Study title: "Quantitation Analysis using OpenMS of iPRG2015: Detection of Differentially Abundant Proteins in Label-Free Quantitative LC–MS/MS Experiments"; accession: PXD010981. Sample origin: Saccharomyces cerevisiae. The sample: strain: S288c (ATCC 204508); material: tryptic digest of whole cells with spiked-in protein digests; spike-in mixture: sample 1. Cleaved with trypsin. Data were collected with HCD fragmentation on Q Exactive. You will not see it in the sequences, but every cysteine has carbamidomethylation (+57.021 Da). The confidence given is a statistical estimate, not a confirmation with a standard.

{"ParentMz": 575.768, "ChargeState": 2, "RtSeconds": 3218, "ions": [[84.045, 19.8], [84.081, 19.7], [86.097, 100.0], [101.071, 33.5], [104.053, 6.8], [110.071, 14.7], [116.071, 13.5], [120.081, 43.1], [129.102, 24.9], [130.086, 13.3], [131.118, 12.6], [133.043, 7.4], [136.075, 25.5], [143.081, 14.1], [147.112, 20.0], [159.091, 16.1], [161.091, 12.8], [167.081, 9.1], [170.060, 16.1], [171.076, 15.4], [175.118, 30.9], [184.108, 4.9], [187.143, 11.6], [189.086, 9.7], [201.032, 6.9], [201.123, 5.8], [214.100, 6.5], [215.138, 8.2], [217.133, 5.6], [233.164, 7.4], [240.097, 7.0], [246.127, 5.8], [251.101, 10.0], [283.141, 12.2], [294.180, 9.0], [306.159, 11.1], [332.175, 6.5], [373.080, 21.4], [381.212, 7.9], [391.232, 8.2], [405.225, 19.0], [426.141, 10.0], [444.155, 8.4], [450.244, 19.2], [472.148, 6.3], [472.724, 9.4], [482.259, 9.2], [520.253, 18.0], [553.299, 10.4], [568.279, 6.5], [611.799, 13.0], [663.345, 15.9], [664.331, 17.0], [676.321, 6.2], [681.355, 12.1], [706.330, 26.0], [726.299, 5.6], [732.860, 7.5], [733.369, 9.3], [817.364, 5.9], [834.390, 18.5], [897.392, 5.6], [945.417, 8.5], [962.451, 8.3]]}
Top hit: STQQWDVMR
Confidence: 0.99
Alternative assignments: -
Elemental formula: C48H75N15O16S
Calculated mass: 1149.5237 Da
Explained intensity: 30%
Bond coverage: 7 of 8
From protein: General negative regulator of transcription subunit 3 (NOT3, P06102)
Organism: Saccharomyces cerevisiae
Observed mass: 1149.521 Da
Stretches of unproven order: S1-T2
Peak identities: 101.07 [Q immonium] | 175.12 [y1] | 706.33 [y5] | 84.05 [Q-17 immonium] | 405.23 [y3] | 834.39 [y6] | 520.25 [y4] | 159.09 [W immonium] | 171.08 [b2-18] | 161.09 [a2] | 306.16 [y2] | 189.09 [b2] | 472.72 [y7-18^2+] | 945.42 [y7-17] | 962.45 [y7] | 104.05 [M immonium] | 817.36 [y6-17]